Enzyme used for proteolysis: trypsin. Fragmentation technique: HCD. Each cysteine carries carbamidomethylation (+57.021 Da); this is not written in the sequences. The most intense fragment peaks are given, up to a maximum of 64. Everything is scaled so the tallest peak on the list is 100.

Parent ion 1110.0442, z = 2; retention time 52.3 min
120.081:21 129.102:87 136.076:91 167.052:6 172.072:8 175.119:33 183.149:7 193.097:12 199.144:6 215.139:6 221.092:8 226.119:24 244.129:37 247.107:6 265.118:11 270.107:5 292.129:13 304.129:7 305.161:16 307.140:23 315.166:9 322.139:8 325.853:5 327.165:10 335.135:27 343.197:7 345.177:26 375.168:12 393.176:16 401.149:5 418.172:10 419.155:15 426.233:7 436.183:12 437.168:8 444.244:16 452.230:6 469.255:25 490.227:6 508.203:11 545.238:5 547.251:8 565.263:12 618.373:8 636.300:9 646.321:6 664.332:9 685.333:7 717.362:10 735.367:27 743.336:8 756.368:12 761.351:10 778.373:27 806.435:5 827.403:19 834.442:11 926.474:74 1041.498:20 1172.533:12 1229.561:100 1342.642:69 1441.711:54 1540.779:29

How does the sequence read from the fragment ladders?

The 2+ precursor at m/z 1110.0442 corresponds to a neutral mass of 2218.074 Da.

y series, read from the C-terminus, beginning at water plus a proton (19.018):
y1 175.119: +156.101 = R
y3 469.255: +294.136 = tentatively F + F
y5 685.333: +216.078 = a gap that could be D + T, or E + S
y6 756.368: +71.035 = A
y7 827.403: +71.035 = A
y8 926.474: +99.071 = V
y9 1041.498: +115.024 = D
y10 1172.533: +131.035 = M
y11 1229.561: +57.028 = G
y12 1342.642: +113.081 = L/I
y13 1441.711: +99.069 = V
y14 1540.779: +99.068 = V
Gap from the last y ion to MH+: 678.30 = an unread stretch

The b-ion series, read from the N-terminus, with a start of 1.007 (one proton):
b2 172.072: +171.065 = a gap that could be G + N
b3 335.135: +163.063 = Y
b4 436.183: +101.048 = T
b ion 778.373: +342.190 = a gap that could be R + W

Joining the ladders at b 436.183 and y 1540.779: 243.13 = a gap that could be D + K, or R + S

That gives {171.065}YT{243.13}VVLGMDVAA{216.078}{294.136}R; these steps do not settle the rest. Any L could be I.

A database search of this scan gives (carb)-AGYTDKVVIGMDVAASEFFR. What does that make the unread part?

171.065 Da is (carb)-AG, whose residues add up to 171.064.
243.13 Da is DK, whose residues add up to 243.122.
216.078 Da is SE, whose residues add up to 216.075.
294.136 Da is FF, whose residues add up to 294.137.
The peptide's calculated mass is 2218.073 Da.

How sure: very strong, 99%
Matched peaks:
120.08: F immonium
136.08: Y immonium
172.07: b2
175.12: y1
193.10: int(GY-CO)
199.14: int(VV)
221.09: int(GY)
244.13: int(DK)
247.11: int(YT-H2O)
265.12: int(YT)
304.13: int(GYT-H2O)
305.16: y2-NH3
307.14: a3
322.14: int(GYT)
327.17: int(TDK-H2O)
335.14: b3
343.20: int(DKV)
345.18: int(TDK)
418.17: b4-H2O
436.18: b4
437.17: int(GYTD)
444.24: int(TDKV)
452.23: y3-NH3
469.26: y3
685.33: y5
756.37: y6
761.35: b7-NH3
778.37: b7
827.40: y7
926.47: y8
1041.50: y9
1172.53: y10
1229.56: y11
1342.64: y12
1441.71: y13
1540.78: y14